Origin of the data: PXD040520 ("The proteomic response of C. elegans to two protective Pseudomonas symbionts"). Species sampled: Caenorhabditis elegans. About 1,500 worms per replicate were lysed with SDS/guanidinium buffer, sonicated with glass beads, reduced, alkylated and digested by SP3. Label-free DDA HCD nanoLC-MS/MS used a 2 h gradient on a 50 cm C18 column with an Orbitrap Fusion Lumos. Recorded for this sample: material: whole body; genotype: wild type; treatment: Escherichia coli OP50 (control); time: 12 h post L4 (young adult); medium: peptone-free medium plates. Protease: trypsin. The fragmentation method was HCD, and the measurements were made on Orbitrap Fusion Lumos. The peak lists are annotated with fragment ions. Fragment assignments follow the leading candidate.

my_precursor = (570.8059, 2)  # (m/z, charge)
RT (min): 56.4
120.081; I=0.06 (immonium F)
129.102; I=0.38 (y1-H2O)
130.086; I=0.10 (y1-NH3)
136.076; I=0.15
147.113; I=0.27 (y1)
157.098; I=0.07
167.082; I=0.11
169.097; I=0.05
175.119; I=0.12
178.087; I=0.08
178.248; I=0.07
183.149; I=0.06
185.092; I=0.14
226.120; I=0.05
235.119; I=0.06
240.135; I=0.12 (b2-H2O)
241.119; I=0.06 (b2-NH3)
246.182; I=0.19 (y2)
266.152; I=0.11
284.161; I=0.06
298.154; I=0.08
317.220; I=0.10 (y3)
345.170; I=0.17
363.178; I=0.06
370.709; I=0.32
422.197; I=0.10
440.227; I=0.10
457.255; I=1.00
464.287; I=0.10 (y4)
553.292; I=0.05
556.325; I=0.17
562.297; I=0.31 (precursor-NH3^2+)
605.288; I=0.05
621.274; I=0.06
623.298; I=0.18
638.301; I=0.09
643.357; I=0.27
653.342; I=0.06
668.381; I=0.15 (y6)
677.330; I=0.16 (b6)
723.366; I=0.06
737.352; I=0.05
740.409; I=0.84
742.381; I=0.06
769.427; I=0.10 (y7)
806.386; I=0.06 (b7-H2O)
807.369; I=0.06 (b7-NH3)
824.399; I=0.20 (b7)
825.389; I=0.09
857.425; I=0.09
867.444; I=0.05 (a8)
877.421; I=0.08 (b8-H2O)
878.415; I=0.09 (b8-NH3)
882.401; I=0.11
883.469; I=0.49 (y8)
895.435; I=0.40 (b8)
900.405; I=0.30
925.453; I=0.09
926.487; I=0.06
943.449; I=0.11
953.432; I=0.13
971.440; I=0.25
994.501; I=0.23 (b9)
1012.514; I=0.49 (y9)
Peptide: KENTGFFAVK (almost certain, 99%)
Elemental formula: C53H81N13O15
Monoisotopic mass: 1139.5975 Da
Explained intensity: 41%
Backbone bonds with an ion: 8 of 9
Protein: Profilin-1 (pfn-1, Q9XW16)
Position in protein: 87-96
Protein's organism: Caenorhabditis elegans
Precursor neutral mass: 1139.597 Da
Residues the ladder does not order: G5-F6
Probable co-eluting peptide: HPQPYYGGAPSVPANR, charge 3, m/z 570.95; its peaks: y1 175.119, b2 235.119, b3 363.178, y4 457.255, y5 556.325, b5 623.298, y6 643.357, y7 740.409, b8 900.405, b9 971.440